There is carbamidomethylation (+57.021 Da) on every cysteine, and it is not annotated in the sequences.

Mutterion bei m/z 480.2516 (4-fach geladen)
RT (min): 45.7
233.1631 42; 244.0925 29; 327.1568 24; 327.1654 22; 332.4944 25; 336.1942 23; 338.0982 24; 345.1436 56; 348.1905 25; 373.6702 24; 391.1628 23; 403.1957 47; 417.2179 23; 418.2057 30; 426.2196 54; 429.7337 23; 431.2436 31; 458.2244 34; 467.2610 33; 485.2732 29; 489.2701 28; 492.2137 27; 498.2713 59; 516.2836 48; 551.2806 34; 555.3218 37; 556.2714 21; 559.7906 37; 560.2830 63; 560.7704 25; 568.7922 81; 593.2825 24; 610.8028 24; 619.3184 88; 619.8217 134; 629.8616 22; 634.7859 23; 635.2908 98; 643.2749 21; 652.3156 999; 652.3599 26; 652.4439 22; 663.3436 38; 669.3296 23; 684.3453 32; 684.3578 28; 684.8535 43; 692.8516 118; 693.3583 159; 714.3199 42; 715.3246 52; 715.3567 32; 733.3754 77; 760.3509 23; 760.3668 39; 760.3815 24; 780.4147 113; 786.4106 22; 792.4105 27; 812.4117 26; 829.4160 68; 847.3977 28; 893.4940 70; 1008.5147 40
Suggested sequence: IFSSVFTQDLKPENHR (99%)
Molecular formula: C86H132N24O26
Calculated monoisotopic mass: 1916.9745 Da
Intensity explained: 67%
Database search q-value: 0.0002
Precursor neutral mass: 1916.977 Da
Order not fixed by the main ion series: I1-F2, S4-V5, P12-E13, N14-R16
Fragment annotation: 652.3156 = y(5); 693.3583 = y(11)++ M+1; 619.8217 = y(10)++ M+1; 692.8516 = y(11)++; 780.4147 = y(6); 635.2908 = y(5)-NH3; 619.3184 = y(10)++; 568.7922 = y(9)++; 733.3754 = y(12)-H2O++; 893.4940 = y(7); 829.4160 = y(14)++; 560.2830 = y(9)-NH3++; 426.2196 = y(3); 516.2836 = b(5)-H2O; 233.1631 = a(2); 1008.5147 = y(8); 663.3436 = b(6)-H2O; 559.7906 = y(9)-H2O++; 458.2244 = internal TQDL; 244.0925 = internal QD; 485.2732 = internal QDLK; 348.1905 = b(3); 610.8028 = y(10)-NH3++

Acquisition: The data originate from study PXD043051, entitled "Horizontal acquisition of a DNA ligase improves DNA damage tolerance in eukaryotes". Organism of origin: Adineta vaga. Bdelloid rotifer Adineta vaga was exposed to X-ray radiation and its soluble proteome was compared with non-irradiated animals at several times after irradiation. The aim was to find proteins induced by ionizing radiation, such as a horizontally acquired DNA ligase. Sample conditions: material: whole animal soluble protein extract. The protein sample was treated with trypsin for digestion. For these measurements the instrument was timsTOF Pro.